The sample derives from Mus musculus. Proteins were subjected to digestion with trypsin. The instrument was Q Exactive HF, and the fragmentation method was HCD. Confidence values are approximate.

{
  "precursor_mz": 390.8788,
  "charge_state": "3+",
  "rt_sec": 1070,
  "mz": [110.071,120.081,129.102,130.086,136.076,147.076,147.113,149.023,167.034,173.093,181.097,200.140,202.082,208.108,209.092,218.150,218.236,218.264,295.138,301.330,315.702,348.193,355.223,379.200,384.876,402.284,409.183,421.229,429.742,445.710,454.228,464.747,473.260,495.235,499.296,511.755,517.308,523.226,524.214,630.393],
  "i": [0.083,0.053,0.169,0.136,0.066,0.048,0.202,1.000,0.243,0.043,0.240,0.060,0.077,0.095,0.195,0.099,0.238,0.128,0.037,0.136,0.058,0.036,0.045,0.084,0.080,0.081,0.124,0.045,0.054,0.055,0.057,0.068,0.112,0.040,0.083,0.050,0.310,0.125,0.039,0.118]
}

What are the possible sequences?
QPSNNLDRVK (high)

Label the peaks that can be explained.
147.113 -> y1, 402.284 -> y3, 517.308 -> y4, 630.393 -> y5, 315.702 -> y5++, 429.742 -> y7++, 473.260 -> y8++, 348.193 -> y9+++, 129.102 -> y1-H2O, 130.086 -> y1-NH3, 499.296 -> y4-H2O, 421.229 -> y7-NH3++, 464.747 -> y8-NH3++, 208.108 -> b2-H2O, 209.092 -> b2-NH3, 295.138 -> b3-H2O, 409.183 -> b4-H2O, 523.226 -> b5-H2O, 524.214 -> b5-NH3, 454.228 -> b8-H2O++, 384.876 -> precursor-H2O+++, 202.082 -> int. SN